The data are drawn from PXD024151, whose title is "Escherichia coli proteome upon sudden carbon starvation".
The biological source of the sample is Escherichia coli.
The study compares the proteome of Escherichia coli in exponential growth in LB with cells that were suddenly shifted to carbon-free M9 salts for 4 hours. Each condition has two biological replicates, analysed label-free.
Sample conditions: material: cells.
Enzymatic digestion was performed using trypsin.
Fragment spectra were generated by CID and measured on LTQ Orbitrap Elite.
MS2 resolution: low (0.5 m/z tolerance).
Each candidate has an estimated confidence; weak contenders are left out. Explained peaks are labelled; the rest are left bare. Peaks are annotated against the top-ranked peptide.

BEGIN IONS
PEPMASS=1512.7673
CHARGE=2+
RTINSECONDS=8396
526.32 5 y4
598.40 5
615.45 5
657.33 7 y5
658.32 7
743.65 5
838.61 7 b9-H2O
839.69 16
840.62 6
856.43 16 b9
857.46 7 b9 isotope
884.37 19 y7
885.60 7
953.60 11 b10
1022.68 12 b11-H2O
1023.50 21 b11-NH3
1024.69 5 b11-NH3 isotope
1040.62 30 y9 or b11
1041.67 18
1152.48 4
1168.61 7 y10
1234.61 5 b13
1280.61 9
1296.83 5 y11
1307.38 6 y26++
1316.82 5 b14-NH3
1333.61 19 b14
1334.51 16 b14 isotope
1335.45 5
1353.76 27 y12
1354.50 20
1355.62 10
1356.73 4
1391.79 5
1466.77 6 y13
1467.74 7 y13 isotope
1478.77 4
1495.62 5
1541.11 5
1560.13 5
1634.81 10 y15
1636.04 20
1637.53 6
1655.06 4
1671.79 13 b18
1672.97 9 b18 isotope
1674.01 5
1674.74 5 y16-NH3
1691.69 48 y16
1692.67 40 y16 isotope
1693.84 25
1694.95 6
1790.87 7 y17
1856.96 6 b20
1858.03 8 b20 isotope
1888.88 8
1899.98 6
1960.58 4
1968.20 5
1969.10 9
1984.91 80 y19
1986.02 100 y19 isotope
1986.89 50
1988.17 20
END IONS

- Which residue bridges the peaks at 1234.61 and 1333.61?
  Taking the difference yields 99.00, in agreement with valine (V), residue mass 99.07.

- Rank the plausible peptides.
  LQVAAGMANPSPPVGPALGQQGVNIMEFCK
Match probability: 99%
Alternatives: n/a